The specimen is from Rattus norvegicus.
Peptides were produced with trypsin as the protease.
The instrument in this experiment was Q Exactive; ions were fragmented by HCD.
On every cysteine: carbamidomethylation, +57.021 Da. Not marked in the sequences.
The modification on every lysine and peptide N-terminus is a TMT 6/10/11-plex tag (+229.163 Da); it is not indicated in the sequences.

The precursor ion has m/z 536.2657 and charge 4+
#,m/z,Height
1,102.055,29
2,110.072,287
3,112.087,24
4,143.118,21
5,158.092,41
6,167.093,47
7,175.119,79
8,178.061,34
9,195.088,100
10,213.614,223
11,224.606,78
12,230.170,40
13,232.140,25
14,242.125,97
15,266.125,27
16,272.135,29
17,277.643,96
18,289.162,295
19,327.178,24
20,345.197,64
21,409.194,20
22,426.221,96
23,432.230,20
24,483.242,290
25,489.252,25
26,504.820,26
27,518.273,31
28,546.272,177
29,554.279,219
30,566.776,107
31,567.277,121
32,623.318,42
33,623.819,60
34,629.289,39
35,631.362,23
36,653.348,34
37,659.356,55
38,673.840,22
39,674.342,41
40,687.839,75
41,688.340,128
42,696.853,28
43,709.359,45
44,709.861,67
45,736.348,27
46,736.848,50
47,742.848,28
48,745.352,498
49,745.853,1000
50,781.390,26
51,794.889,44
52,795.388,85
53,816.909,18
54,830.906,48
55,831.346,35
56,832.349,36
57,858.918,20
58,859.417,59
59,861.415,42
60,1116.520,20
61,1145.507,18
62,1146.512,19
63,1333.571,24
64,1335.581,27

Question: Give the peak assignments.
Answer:
* 175.119 = y1
* 232.140 = y2
* 289.162 = y3
* 426.221 = y4
* 213.614 = y4 2+
* 483.242 = y5
* 242.125 = y5 2+
* 554.279 = y6
* 277.643 = y6 2+
* 653.348 = y7
* 327.178 = y7 2+
* 345.197 = b1
* 432.230 = b2
* 489.252 = b3
* 546.272 = b4
* 659.356 = b5
* 861.415 = b7
* 566.776 = b9 2+
* 623.318 = b10 2+
* 687.839 = b11 2+
* 745.352 = b12 2+
* 794.889 = b13 2+
* 858.918 = b15 2+
* 158.092 = y1-NH3
* 272.135 = y3-NH3
* 409.194 = y4-NH3
* 736.348 = b12-H2O 2+
* 518.273 = a4
* 631.362 = a5
* 167.093 = int GH-CO
* 195.088 = int GH
* 266.125 = int AGH
* 102.055 = imm. E
* 110.072 = imm. H
* 112.087 = imm. R-NH3
* 230.170 = whole tag
* 567.277 = b9 2+ iso1
* 623.819 = b10 2+ iso1

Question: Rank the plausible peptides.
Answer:
1. DSGGISDRDLEDVAGHGGR: firm, 99%